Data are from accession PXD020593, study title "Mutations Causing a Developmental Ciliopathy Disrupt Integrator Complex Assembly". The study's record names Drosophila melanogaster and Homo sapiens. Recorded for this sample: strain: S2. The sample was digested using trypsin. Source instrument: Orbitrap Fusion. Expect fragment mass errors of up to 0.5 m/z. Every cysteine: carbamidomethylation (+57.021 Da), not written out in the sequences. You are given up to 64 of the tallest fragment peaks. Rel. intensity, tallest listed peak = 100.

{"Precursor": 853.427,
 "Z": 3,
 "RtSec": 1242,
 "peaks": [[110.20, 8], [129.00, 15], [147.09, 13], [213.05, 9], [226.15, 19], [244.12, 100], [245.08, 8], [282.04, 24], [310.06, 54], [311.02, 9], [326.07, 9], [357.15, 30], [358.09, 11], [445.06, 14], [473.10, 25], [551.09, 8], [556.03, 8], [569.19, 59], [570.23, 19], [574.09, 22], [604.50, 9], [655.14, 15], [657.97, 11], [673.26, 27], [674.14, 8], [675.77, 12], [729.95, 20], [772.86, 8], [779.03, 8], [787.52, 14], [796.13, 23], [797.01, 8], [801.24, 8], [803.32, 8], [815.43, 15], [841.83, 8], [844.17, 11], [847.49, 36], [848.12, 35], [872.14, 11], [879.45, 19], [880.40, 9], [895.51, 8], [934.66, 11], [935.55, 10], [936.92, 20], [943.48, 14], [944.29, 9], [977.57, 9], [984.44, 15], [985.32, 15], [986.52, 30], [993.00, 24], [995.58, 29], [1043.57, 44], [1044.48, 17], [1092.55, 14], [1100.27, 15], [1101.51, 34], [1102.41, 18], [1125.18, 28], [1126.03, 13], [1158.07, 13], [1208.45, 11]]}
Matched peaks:
y1 147.09
y2 244.12
y3 357.15
y5 569.19
y9 984.44
y11 1208.45
y13^2+ 729.95
y14^2+ 787.52
y15^2+ 844.17
y17^2+ 943.48
y18^2+ 993.00
y19^2+ 1043.57
y20^2+ 1125.18
y21^3+ 796.13
b3 310.06
b4 473.10
b5 574.09
b7 801.24
b9 985.32
b12^2+ 675.77
b16^2+ 895.51
b18^2+ 995.58
b20^2+ 1101.51
b21^2+ 1158.07
y1-H2O 129.00
b6-H2O 655.14
b17-H2O^2+ 936.92
b18-H2O^2+ 986.52
b20-H2O^2+ 1092.55
a3 282.04
b6 or y12^2+ 673.26
y16^2+ or y8-H2O 879.45
p-H2O^3+ 847.49
y5 M+1 570.23
Interpretation: N(+0.98)GHYTVQALDLHSHSQTVPDLPK, 0.98
Elemental formula: C112H172N32O37 | Matched intensity: 71% | Source protein: Integrator complex subunit 1 (IntS1, Q9W1C5)